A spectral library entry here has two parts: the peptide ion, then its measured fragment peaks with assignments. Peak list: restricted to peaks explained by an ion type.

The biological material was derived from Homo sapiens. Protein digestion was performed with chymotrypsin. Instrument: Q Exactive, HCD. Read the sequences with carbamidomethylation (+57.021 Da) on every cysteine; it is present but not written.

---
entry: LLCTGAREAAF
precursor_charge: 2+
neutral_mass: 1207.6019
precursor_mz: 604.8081
mz: [120.0810,133.0430,166.0862,199.1804,227.1751,234.0911,237.1231,262.0851,274.1225,387.2061,451.2299,482.7180,491.7238,593.3028,664.3405,721.3608,772.4154,804.4000,822.4095,901.4598,944.4947,964.4233,972.4904,982.4403,1015.5370,1043.5310,1095.5232]
ab: [18.1,27.7,30.6,76.2,27.1,4.9,10.2,4.9,4.0,8.9,1.8,4.1,5.4,4.6,5.7,39.8,1.8,2.5,55.6,2.7,3.7,4.4,7.3,100.0,4.7,8.4,10.0]
label: ["immonium F","immonium C(cam)","y1","a2","b2","internal CT-CO","y2","internal CT","internal LC","b3","b8²⁺","y9-H2O²⁺","y9²⁺","y5","y6","y7","b7","y8-H2O","y8","b8","a9","y9-H2O","b9","y9","a10","b10","y10"]
Estimated confidence: 99%

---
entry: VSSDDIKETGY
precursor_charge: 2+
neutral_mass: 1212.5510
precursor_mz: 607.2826
mz: [136.0758,159.1128,169.0971,182.0811,187.1077,239.1018,256.1293,318.0924,405.1258,431.1771,597.2880,710.3738,825.3988,940.4203,1027.4562,1096.4690,1114.4878]
ab: [47.2,100.0,25.8,71.9,88.1,36.7,15.2,26.4,20.1,15.1,64.1,35.4,27.3,24.2,64.2,13.2,62.6]
label: ["immonium Y","a2","b2-H2O","y1","b2","y2","b3-H2O","internal SDD","internal SSDD","internal SDDI","y5","y6","y7","y8","y9","y10-H2O","y10"]
Estimated confidence: 99%

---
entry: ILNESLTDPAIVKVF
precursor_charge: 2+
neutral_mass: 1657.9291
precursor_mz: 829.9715
mz: [120.0806,166.0860,199.1803,216.0977,226.0813,227.1750,228.1350,228.1700,244.0923,265.1548,282.1808,313.1146,327.2377,331.1252,341.2182,357.1766,381.2489,385.1709,393.2489,442.2643,444.2087,470.2619,492.3175,509.3434,540.2685,557.2938,608.4114,652.3658,670.3787,773.4919,886.4512,888.5134,989.5662,1054.5441,1102.6543,1167.6232,1189.6852,1318.7207,1432.7667]
ab: [8.2,9.9,100.0,15.2,16.6,68.1,14.4,44.3,54.2,15.9,17.9,29.1,13.1,24.3,37.5,17.1,22.2,11.3,70.9,8.3,16.4,16.6,48.0,27.7,11.0,18.2,40.6,8.4,8.9,87.6,11.6,14.9,41.9,17.6,25.1,14.9,51.0,17.6,46.7]
label: ["immonium F","y1","a2","internal NE-CO","internal NE-H2O","b2","internal LN","internal VK","internal NE","y2","internal PAI","internal NES-H2O","internal VKV","internal NES","b3","internal LNE","internal PAIV","internal TDPA","y3","a4","internal LNES","b4","y4","internal PAIVK","b5-NH3","b5","internal PAIVKV","b6-H2O","b6","y7","b8","y8","y9","b10","y10","b11","y11","y12","y13"]
Estimated confidence: 99%